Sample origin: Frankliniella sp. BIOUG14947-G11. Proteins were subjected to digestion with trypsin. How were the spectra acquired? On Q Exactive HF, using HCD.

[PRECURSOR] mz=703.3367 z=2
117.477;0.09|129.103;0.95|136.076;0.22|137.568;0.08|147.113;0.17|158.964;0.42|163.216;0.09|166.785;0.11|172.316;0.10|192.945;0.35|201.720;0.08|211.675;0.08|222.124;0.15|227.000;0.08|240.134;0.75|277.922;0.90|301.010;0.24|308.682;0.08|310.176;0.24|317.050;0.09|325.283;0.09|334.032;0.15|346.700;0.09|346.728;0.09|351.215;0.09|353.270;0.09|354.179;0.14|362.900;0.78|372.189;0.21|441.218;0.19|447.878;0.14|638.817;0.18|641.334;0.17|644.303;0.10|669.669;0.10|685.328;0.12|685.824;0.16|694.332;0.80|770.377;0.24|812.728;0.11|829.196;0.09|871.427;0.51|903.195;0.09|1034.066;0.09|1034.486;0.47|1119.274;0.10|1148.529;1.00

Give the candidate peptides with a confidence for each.
1. EKNYTEK(+72.02)MYK (0.90)

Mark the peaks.
129.103: y1-H2O | 136.076: immonium Y | 147.113: y1 | 240.134: b2-H2O | 310.176: y2 | 354.179: b3-H2O | 372.189: b3 | 441.218: y3 | 638.817: y9 2+ | 641.334: y4 | 694.332: p-H2O 2+ | 770.377: y5 | 871.427: y6 | 1034.486: y7 | 1148.529: y8

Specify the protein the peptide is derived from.
Eukaryotic translation initiation factor 3 subunit L (LOC113203394, A0A6J1S3S9, Frankliniella occidentalis), residues 361 to 370 (not unique: other genes encoding it, 2).